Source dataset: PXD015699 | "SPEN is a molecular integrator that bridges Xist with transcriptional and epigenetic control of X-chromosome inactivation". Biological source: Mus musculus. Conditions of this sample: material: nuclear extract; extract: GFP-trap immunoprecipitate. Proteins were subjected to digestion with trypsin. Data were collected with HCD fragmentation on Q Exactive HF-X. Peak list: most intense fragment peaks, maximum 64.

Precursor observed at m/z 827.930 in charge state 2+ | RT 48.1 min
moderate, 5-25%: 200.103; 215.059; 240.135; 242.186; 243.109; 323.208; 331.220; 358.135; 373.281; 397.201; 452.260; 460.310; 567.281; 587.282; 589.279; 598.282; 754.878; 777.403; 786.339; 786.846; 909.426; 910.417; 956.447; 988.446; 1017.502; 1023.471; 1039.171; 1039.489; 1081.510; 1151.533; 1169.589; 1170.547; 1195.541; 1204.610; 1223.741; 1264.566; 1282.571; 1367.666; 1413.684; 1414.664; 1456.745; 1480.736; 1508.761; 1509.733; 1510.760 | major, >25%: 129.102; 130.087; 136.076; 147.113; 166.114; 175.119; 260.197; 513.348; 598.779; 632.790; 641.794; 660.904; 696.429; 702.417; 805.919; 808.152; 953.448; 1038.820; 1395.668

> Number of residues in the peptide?
Number of residues: 14.

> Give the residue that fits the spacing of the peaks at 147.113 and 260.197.
A gap of 113.084 fits leucine or isoleucine (L/I), residue mass 113.084.

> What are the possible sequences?
TPPRWAEDQNSLLK, 99%

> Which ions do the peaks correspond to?
  129.102 y_1-H2O
  130.087 y_1-NH3
  147.113 y_1
  242.186 y_2-H2O
  260.197 y_2
  358.135 DQN internal
  373.281 y_3
  452.260 b_4
  460.310 y_4
  589.279 b_10-H2O^2
  598.282 b_10^2
  598.779 b_10^2+i
  632.790 b_11-H2O^2
  641.794 b_11^2
  702.417 y_6
  754.878 b_13^2
  777.403 y_13^2
  953.448 b_8
  1017.502 y_9
  1081.510 b_9
  1195.541 b_10
  1264.566 b_11-H2O
  1282.571 b_11
  1367.666 a_12
  1395.668 b_12
  1456.745 y_12
  1508.761 b_13

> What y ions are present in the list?
y1, y2, y3, y4, y6, y9, y12 and y13.